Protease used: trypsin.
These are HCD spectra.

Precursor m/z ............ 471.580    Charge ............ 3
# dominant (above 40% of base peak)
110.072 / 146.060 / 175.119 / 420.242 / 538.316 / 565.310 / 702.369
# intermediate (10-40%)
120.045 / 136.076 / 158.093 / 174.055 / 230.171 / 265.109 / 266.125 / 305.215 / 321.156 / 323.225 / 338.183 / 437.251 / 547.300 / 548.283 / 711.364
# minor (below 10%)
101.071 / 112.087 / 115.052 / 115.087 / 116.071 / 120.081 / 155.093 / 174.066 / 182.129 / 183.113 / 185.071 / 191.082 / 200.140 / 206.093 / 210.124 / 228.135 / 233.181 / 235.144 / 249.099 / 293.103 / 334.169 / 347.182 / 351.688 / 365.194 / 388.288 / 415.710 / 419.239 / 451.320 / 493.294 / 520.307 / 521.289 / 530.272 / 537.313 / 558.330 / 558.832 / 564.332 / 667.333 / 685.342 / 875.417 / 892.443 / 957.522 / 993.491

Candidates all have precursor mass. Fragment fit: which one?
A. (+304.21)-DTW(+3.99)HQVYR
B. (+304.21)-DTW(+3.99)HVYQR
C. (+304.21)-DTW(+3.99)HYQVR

Best fit: A

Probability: 90%
Ions assigned:
ion	m/z
imm Q	101.071
imm H	110.072
imm R-NH3	112.087
imm Y	136.076
y1-NH3	158.093
y1	175.119
QV-CO internal	200.140
QV internal	228.135
HQ internal	266.125
intact tag	305.215
y2-NH3	321.156
y2	338.183
y5^2	351.688
HQV internal	365.194
b4-H2O^2	415.710
y3-H2O	419.239
b1	420.242
y3	437.251
a2	493.294
b2	521.289
y4-H2O	547.300
y4-NH3	548.283
y4	565.310
y5-NH3	685.342
y5	702.369
b3	711.364
y6-NH3	875.417
y6	892.443
y7	993.491